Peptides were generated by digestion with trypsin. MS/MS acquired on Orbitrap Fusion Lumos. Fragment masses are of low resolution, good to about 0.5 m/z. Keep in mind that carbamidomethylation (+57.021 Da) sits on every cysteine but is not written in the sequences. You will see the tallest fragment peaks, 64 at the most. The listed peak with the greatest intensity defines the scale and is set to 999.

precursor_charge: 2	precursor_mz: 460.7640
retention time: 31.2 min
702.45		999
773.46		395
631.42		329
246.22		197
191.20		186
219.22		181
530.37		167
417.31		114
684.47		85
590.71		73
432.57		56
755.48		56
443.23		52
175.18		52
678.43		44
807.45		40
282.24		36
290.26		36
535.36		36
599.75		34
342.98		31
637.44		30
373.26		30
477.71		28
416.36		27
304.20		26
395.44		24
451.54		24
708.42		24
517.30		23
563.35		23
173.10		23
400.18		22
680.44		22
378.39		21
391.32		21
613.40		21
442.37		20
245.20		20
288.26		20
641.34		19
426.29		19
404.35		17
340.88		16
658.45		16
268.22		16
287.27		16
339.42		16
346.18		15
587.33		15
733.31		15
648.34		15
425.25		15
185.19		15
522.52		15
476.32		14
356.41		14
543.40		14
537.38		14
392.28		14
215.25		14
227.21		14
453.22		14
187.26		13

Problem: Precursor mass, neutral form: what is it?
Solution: 919.513 Da; that is (m/z − 1.00728) times 2.

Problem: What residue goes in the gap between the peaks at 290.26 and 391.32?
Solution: Spacing 101.06 -> threonine (T), residue mass 101.05.

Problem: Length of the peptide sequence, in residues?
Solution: It contains 8 residues.

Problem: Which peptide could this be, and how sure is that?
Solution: FAATLLER
Certainty: 99%

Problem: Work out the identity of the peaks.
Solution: 175.18 = y1; 304.20 = y2; 417.31 = y3; 530.37 = y4; 631.42 = y5; 702.45 = y6; 773.46 = y7; 219.22 = b2; 290.26 = b3; 391.32 = b4; 400.18 = y3-NH3; 613.40 = y5-H2O; 684.47 = y6-H2O; 755.48 = y7-H2O; 373.26 = b4-H2O; 191.20 = a2

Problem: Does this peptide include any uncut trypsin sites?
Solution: Zero missed sites.

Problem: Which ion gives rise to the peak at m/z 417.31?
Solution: mz=417.31; ion=y3; description=the last 3 residues (LER), charge 1+

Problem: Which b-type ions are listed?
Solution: b2, b3 and b4.